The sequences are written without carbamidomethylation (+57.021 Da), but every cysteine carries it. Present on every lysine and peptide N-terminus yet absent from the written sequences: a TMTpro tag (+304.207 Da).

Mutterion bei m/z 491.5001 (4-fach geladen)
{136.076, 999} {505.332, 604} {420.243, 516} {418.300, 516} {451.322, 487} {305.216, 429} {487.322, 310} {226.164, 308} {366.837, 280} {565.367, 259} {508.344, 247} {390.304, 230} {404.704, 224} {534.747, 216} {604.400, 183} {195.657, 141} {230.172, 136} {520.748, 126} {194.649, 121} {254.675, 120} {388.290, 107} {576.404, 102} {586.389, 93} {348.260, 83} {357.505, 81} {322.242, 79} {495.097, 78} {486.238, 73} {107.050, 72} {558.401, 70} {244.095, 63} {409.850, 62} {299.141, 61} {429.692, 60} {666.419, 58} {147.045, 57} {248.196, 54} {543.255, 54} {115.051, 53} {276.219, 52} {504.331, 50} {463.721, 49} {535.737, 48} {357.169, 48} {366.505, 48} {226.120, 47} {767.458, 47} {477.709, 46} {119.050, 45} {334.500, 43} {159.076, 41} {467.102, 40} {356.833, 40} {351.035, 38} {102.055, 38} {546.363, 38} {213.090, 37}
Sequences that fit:
1) DSYSHSSSENGGK (98%)
Modified residues: only the fixed ones | Calculated mass: 1961.9576 Da | Precursor error: +7.0 ppm | Matched intensity: 43% | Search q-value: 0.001 | From protein: Kalirin (Kalrn, A2CG49) | Protein's organism: Mus musculus
Peak annotations:
mz,ion
102.055,Imm-E
136.076,Imm-Y
226.164,y_1 2+
254.675,y_2 2+
305.216,cleaved tag
420.243,b_1
451.322,y_1
486.238,y_11 3+
508.344,y_2
534.747,b_7 2+
565.367,y_3

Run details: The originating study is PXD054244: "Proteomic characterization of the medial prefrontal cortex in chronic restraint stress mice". Species of origin: Mus musculus. Recorded for this sample: material: medial prefrontal cortex. Proteolysis was carried out with trypsin. Instrument: Orbitrap Fusion Lumos.